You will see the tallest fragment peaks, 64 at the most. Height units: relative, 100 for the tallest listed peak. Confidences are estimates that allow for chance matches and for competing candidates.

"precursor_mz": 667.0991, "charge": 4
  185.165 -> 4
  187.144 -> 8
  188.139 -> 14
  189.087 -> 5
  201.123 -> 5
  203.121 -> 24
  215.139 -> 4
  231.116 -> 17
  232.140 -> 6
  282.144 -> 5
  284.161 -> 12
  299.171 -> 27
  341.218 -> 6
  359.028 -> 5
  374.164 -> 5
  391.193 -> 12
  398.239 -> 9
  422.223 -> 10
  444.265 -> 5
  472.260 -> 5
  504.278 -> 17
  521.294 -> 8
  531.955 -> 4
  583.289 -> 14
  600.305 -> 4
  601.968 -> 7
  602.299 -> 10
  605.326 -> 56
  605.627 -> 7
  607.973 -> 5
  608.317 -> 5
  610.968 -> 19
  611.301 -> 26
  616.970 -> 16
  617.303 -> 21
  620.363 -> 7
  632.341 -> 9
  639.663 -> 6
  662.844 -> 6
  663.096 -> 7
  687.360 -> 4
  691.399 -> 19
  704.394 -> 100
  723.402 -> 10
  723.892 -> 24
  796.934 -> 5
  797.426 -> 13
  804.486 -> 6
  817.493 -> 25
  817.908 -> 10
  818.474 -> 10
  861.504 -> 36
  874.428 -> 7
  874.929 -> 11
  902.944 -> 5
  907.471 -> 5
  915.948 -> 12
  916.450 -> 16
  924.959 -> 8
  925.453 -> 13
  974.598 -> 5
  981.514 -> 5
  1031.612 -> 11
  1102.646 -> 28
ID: K[+42.0106]QVSDGVAHIHASFNNTIVTITDR
Certainty: low, 40%
Interpreted peaks:
  185.165 -> 4 ?
  187.144 -> 8 int TI-CO
  188.139 -> 14 ?
  189.087 -> 5 ?
  201.123 -> 5 int VT
  203.121 -> 24 ?
  215.139 -> 4 int TI
  231.116 -> 17 ?
  232.140 -> 6 ?
  282.144 -> 5 b2-NH3
  284.161 -> 12 ?
  299.171 -> 27 b2
  341.218 -> 6 ?
  359.028 -> 5 ?
  374.164 -> 5 y3-NH3
  391.193 -> 12 y3
  398.239 -> 9 b3
  422.223 -> 10 ?
  444.265 -> 5 ?
  472.260 -> 5 ?
  504.278 -> 17 y4
  521.294 -> 8 ?
  531.955 -> 4 ?
  583.289 -> 14 b16+++
  600.305 -> 4 b5
  601.968 -> 7 ?
  602.299 -> 10 ?
  605.326 -> 56 y5
  605.627 -> 7 ?
  607.973 -> 5 ?
  608.317 -> 5 ?
  610.968 -> 19 ?
  611.301 -> 26 ?
  616.970 -> 16 b17+++
  617.303 -> 21 b17+++ isotope
  620.363 -> 7 ?
  632.341 -> 9 ?
  639.663 -> 6 ?
  662.844 -> 6 precursor-NH3++++
  663.096 -> 7 precursor-NH3++++ isotope
  687.360 -> 4 y6-NH3
  691.399 -> 19 ?
  704.394 -> 100 y6
  723.402 -> 10 ?
  723.892 -> 24 ?
  796.934 -> 5 ?
  797.426 -> 13 ?
  804.486 -> 6 ?
  817.493 -> 25 ?
  817.908 -> 10 ?
  818.474 -> 10 ?
  861.504 -> 36 ?
  874.428 -> 7 b16++
  874.929 -> 11 b16++ isotope
  902.944 -> 5 ?
  907.471 -> 5 ?
  915.948 -> 12 b17-H2O++
  916.450 -> 16 b17-H2O++ isotope
  924.959 -> 8 b17++
  925.453 -> 13 b17++ isotope
  974.598 -> 5 ?
  981.514 -> 5 ?
  1031.612 -> 11 ?
  1102.646 -> 28 ?

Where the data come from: Proteins were digested with trypsin. The method of fragmentation was HCD.